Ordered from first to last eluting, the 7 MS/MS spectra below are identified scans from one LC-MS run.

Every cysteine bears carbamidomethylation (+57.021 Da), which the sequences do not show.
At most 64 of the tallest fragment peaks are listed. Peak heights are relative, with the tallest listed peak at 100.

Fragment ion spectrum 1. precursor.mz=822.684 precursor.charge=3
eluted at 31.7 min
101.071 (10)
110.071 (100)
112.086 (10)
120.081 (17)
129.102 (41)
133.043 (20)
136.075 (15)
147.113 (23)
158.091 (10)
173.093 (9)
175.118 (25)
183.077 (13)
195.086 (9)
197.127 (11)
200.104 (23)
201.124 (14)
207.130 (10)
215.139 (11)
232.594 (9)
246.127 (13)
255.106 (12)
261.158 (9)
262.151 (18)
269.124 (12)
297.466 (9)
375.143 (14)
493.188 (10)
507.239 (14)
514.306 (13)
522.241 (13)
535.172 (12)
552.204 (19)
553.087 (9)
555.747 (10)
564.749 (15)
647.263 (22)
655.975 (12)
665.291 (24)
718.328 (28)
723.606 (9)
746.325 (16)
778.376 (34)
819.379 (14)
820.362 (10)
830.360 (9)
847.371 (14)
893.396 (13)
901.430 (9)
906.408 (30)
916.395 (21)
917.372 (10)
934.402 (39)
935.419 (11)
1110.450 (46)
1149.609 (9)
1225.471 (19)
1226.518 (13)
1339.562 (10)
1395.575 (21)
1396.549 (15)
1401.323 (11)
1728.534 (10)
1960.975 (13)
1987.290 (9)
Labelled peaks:
175.118: y1 +R
552.204: y4 +CCG
665.291: y5 +L
778.376: y6 +L
893.396: y7 +D
1110.450: y9 +GC
1225.471: y10 +D
1395.575: y12 +GI
647.263: b5
746.325: b6 +V
847.371: b7 +T
934.402: b8 +S
564.749: b10^2 +HG
158.091: y1-17
375.143: y3-17
535.172: y4-17
255.106: b2-17
830.360: b7-17
916.395: b8-18
917.372: b8-17
555.747: b10-18^2
1339.562: b12-17
718.328: a6
819.379: a7
906.408: a8
195.086: internal-HG
201.124: internal-VT
110.071: Imm-H
112.086: Imm-R-17
133.043: Imm-C(cam)
Sequence: DRTCNVTSHGIDGCDLLCCGR, probability 99%

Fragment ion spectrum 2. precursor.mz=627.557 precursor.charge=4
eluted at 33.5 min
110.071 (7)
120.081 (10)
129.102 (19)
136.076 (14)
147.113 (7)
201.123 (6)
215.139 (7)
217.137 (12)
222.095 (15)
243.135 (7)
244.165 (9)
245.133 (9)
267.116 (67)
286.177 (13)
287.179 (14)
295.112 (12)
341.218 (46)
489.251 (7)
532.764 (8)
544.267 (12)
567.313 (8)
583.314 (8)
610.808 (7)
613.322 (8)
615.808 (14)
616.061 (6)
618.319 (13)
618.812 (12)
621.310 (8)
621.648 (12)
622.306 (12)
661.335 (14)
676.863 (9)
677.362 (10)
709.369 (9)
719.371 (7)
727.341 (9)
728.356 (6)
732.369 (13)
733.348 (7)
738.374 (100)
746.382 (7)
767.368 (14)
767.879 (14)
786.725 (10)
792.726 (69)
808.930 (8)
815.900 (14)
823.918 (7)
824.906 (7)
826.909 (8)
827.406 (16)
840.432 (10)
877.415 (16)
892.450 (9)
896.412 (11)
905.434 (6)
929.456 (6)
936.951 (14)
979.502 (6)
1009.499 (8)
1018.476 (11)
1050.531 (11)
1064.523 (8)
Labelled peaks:
147.113: y1 +K
244.165: y2 +P
341.218: y3 +P
567.313: y5 +PE
727.341: y6 +C
840.432: y7 +L
489.251: y8^2 +H
1064.523: y9 +S
532.764: y9^2
610.808: y11^2 +GV
661.335: y12^2 +T
767.368: y14^2 +PD
815.900: y15^2 +P
544.267: y15^3
709.369: y19^3
738.374: y20^3 +S
792.726: y21^3 +Y
295.112: b2 +MY
877.415: b7
129.102: y1-18
267.116: a2
201.123: internal-SL
110.071: Imm-H
136.076: Imm-Y
Sequence: MYSLRPEPPDTGVSHLCPEPPK, probability 99%

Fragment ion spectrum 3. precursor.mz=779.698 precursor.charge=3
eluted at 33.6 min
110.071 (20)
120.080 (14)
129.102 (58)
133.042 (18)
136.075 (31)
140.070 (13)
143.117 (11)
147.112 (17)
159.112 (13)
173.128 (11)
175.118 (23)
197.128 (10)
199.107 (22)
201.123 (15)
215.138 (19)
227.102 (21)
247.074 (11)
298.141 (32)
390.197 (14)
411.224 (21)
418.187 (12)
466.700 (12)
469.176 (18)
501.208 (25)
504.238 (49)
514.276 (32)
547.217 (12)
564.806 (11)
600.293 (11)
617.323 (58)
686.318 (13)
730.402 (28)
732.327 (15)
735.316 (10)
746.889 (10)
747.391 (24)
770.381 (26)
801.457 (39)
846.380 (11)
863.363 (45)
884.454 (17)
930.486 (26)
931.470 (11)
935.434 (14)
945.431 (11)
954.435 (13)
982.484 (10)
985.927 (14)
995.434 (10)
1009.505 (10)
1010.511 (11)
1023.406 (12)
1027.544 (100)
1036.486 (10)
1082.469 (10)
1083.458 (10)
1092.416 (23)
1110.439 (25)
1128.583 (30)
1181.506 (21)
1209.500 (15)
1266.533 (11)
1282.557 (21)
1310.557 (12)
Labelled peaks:
147.112: y1 +K
390.197: y3 +NE
504.238: y4 +N
617.323: y5 +L
730.402: y6 +I
801.457: y7 +A
930.486: y8 +E
1027.544: y9 +P
514.276: y9^2
1128.583: y10 +T
564.806: y10^2
247.074: b2 +MD
735.316: b7
863.363: b8 +Q
1023.406: b9 +C
1110.439: b10 +S
1209.500: b11 +V
1310.557: b12 +T
129.102: y1-18
600.293: y5-17
1010.511: y9-17
1092.416: b10-18
1181.506: a11
1282.557: a12
173.128: internal-VT-28
199.107: internal-TP
201.123: internal-VT
227.102: internal-PE
298.141: internal-PEA
411.224: internal-PEAI
133.042: Imm-C(cam)
Sequence: MDTRSGSQCSVTPEAILNNEK, probability 99%

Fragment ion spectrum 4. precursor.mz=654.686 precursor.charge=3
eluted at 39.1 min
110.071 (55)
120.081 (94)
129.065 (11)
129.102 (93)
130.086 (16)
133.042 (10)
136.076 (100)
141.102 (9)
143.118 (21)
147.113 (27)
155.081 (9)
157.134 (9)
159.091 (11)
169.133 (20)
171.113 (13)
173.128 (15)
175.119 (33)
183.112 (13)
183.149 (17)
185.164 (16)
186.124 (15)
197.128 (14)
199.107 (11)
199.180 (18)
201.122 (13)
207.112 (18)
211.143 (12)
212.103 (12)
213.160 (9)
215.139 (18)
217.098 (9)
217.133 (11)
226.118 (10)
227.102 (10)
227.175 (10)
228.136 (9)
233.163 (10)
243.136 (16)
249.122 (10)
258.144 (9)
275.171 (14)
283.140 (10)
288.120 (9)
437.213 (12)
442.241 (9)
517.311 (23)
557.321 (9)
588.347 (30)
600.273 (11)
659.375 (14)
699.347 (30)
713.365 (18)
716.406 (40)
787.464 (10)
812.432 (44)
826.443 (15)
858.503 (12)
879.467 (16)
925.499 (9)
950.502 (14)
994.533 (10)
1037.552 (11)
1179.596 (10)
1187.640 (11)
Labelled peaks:
147.113: y1 +K
275.171: y3 +GA
517.311: y6 +GGK
588.347: y7 +A
659.375: y8 +A
716.406: y9 +G
879.467: y10 +Y
950.502: y11 +A
1037.552: y12 +S
197.128: b2 +VP
699.347: b7
812.432: b8 +L
129.102: y1-18
130.086: y1-17
201.122: y2-17
258.144: y3-17
994.533: b10-18
169.133: a2
212.103: internal-GPG
283.140: internal-PGQ
437.213: internal-PGPGQ
136.076: Imm-Y
Sequence: VPGPGQYLISAYGAAGGKGAK, probability 99%

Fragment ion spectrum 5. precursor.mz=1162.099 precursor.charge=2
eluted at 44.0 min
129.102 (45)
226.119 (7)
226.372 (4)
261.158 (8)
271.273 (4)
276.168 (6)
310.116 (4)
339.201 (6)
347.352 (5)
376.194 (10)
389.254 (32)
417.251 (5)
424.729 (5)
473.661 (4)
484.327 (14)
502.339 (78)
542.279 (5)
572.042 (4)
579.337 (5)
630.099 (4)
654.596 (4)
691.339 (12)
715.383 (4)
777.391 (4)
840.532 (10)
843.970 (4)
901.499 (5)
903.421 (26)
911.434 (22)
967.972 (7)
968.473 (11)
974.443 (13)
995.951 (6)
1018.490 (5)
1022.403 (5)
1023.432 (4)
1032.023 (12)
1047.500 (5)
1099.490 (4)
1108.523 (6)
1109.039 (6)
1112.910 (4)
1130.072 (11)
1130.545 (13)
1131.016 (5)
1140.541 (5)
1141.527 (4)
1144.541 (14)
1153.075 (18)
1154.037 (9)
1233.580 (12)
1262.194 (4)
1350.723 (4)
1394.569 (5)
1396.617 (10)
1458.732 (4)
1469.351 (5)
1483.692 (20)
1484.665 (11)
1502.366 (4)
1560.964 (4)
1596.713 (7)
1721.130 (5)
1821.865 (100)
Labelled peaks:
376.194: y3 +NSR
691.339: y6 +LSD
903.421: y8 +PD
974.443: y9 +A
1233.580: y12 +AST
1396.617: y13 +Y
1483.692: y14 +S
1821.865: y17 +PQI
911.434: y17^2
967.972: y18^2 +I
1032.023: y19^2 +K
261.158: b2 +LF
389.254: b3 +K
502.339: b4 +I
840.532: b7 +PQI
1144.541: y11-18
484.327: b4-18
1153.075: precursor-18^2
226.119: internal-PQ
339.201: internal-IPQ
968.473: y18^2 13C
Sequence: LFKIPQISYASTAPDLSDNSR, probability 99%

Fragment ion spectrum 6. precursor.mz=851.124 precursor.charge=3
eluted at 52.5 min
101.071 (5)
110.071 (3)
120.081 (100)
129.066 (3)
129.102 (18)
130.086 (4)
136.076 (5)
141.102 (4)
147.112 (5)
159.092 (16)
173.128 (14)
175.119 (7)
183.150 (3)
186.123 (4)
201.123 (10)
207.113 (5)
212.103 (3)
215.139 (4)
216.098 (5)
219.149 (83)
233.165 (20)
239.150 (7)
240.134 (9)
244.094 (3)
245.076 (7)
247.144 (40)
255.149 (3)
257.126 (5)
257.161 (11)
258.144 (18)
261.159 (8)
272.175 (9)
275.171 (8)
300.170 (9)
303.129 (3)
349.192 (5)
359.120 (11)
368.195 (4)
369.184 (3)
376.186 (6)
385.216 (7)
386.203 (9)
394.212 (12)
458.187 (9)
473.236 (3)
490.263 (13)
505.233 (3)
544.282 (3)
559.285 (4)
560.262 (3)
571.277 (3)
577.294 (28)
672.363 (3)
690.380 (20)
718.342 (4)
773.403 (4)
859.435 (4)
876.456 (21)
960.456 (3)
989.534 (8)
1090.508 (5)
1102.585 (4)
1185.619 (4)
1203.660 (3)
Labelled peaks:
147.112: y1 +K
275.171: y2 +Q
490.263: y4 +SQ
577.294: y5 +S
690.380: y6 +L
876.456: y7 +W
989.534: y8 +I
1203.660: y10 +TL
247.144: b2 +FV
394.212: b3 +F
129.102: y1-18
130.086: y1-17
257.161: y2-18
258.144: y2-17
385.216: y3-18
386.203: y3-17
473.236: y4-17
559.285: y5-18
560.262: y5-17
672.363: y6-18
859.435: y7-17
773.403: b13-17^2
219.149: a2
173.128: internal-LS-28
201.123: internal-LS
215.139: internal-TL
216.098: internal-SQ
233.165: internal-FI-28
244.094: internal-EN
245.076: internal-DE
257.126: internal-QQ
261.159: internal-FI
272.175: internal-IW-28
300.170: internal-IW
303.129: internal-SSQ
359.120: internal-DEN
376.186: internal-FID
458.187: internal-DENV
101.071: Imm-Q
120.081: Imm-F
159.092: Imm-W
Sequence: FVFIDENVQKQTLIWLSSQQK, probability 99%

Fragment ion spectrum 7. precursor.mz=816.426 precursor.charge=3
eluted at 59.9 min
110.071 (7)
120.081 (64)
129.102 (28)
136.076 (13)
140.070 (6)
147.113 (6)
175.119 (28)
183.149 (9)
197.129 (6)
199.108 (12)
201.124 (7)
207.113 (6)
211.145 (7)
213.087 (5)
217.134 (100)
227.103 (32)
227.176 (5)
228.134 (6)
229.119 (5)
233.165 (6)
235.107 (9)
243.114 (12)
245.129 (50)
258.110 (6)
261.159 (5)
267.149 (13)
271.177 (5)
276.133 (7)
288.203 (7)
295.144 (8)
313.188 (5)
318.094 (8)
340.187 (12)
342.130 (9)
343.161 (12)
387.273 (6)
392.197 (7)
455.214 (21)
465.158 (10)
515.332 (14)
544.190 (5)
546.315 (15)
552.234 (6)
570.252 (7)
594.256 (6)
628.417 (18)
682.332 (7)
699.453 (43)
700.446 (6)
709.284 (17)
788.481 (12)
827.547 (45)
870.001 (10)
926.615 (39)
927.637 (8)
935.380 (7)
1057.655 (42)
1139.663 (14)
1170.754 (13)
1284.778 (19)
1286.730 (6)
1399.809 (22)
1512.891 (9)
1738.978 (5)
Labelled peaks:
175.119: y1 +R
288.203: y2 +L
387.273: y3 +V
515.332: y4 +Q
628.417: y5 +I
699.453: y6 +A
827.547: y7 +K
926.615: y8 +V
1057.655: y9 +M
1284.778: y11 +NL
1399.809: y12 +D
1512.891: y13 +L
1738.978: y15 +PE
870.001: y15^2
245.129: b2 +PF
392.197: b3 +F
594.256: b5 +SD
709.284: b6 +D
935.380: b8 +PE
271.177: y2-17
217.134: a2
199.108: internal-PE-28
201.124: internal-LD-28
207.113: internal-FS-28
213.087: internal-DP
227.103: internal-PE
228.134: internal-NL
229.119: internal-LD
235.107: internal-FS
267.149: internal-FF-28
295.144: internal-FF
313.188: internal-AIQ
318.094: internal-SDD
340.187: internal-PEL
342.130: internal-DPE
343.161: internal-LDN
455.214: internal-DPEL
465.158: internal-FSDD
120.081: Imm-F
Sequence: PFFSDDPELDNLMVKAIQVLR, probability 99%

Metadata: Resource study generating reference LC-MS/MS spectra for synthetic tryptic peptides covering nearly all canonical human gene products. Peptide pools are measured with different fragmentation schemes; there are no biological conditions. The sample: run type: standard. Ions fragmented via HCD. Sample: chemically synthesised peptides.